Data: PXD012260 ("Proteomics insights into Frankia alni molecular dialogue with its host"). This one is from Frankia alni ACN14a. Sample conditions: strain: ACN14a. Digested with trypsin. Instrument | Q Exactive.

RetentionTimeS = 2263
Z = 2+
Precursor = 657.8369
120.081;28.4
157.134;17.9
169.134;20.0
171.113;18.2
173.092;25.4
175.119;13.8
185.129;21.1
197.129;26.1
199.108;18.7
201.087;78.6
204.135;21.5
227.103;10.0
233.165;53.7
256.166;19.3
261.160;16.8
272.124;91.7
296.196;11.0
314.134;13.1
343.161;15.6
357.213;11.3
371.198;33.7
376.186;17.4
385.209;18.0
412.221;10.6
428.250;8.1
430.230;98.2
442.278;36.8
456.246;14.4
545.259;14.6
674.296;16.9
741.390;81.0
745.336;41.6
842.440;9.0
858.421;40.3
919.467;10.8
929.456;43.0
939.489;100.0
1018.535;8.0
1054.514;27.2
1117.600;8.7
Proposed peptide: IFDPTPSDAPVR (confidence 0.95)
Modified residues: none
Molecular formula: C59H91N15O19
Theoretical neutral mass: 1313.6616 Da
Bond coverage: 6 of 11
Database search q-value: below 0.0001
Source protein: Mannose-6-phosphate isomerase (manA, Q0RR92)
Location: 321-332
Measured neutral mass: 1313.659 Da
Peak annotations:
* 175.119 = y(1)
* 442.278 = y(4)
* 741.390 = y(7)
* 371.198 = y(7) 2+
* 842.440 = y(8)
* 939.489 = y(9)
* 1054.514 = y(10)
* 261.160 = b(2)
* 376.186 = b(3)
* 233.165 = a(2)
* 314.134 = int(DPT)
* 120.081 = imm(F)
Likely co-fragmented peptide: AEALALAEDPEGK, charge 2, m/z 657.33; its peaks: b(2) 201.087, y(2) 204.135, b(3) 272.124, b(4) 385.209, y(4) 430.230, b(5) 456.246, y(5) 545.259, y(6) 674.296, y(7) 745.336, y(8) 858.421, y(9) 929.456